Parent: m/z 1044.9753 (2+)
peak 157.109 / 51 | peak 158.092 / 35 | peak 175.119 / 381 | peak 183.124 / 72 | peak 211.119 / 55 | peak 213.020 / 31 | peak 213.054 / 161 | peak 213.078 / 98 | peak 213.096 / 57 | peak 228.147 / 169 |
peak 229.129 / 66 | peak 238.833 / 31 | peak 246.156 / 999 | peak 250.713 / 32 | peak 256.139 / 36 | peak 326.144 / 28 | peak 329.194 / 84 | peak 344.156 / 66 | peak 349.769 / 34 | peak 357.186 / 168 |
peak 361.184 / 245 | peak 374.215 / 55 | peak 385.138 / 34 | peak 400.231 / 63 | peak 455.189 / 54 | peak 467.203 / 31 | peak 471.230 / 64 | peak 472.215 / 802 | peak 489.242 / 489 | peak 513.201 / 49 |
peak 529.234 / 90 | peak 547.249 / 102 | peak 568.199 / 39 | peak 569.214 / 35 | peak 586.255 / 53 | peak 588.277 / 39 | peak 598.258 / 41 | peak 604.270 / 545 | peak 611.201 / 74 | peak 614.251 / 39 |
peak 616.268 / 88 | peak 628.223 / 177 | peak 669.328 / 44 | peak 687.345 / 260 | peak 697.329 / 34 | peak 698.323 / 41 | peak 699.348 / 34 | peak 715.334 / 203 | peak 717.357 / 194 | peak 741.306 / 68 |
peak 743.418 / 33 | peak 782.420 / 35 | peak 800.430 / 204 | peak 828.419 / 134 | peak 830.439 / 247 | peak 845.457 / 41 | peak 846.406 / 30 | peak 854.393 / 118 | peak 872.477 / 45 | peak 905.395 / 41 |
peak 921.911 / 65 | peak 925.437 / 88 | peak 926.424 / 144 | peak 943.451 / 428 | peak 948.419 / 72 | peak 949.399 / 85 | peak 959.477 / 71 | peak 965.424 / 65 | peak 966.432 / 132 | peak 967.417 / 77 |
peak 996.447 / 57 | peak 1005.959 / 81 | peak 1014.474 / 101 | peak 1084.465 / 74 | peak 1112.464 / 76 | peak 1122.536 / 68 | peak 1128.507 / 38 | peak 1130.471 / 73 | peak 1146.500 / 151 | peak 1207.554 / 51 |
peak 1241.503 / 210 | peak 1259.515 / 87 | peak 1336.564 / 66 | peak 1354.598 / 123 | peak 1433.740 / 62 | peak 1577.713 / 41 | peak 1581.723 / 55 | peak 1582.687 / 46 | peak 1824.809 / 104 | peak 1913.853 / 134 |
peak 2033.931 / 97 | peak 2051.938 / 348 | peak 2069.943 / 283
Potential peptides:
* RAEDGSVIDYELIDQDAR and an aluminium ion in place of three protons (+23.958 Da), position not fixed by the fragments (90%)
Protein: Annexin A2 (ANXA2, P07355)
Protein positions: 179-196
Taxon: Homo sapiens
Ion assignments: 175.119 = y1, 246.156 = y2, 361.184 = y3, 489.242 = y4, 604.270 = y5, 717.357 = y6, 830.439 = y7, 959.477 = y8, 1122.536 = y9, 228.147 = b2, 357.186 = b3, 472.215 = b4, 529.234 = b5, 616.268 = b6, 715.334 = b7, 828.419 = b8, 967.417 = b9, 1130.471 = b10, 1259.515 = b11, 157.109 = y1-H2O, 158.092 = y1-NH3, 229.129 = y2-NH3, 344.156 = y3-NH3, 471.230 = y4-H2O, 586.255 = y5-H2O, 699.348 = y6-H2O, 211.119 = b2-NH3, 455.189 = b4-NH3, 598.258 = b6-H2O, 697.329 = b7-H2O, 949.399 = b9-H2O, 1112.464 = b10-H2O, 1241.503 = b11-H2O, 1354.598 = b12-H2O, 1582.687 = b14-H2O, 329.194 = a3, 588.277 = a6, 687.345 = a7, 800.430 = a8

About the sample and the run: The analysed material came from Homo sapiens. Conditions of this sample: material: cells; extract: streptavidin pull-down of biotinylated proteins. Proteins were proteolysed with trypsin. Mass spectrometer used: Q Exactive HF. Fragment m/z values are singly charged equivalents where a charge could be assigned, and as recorded otherwise.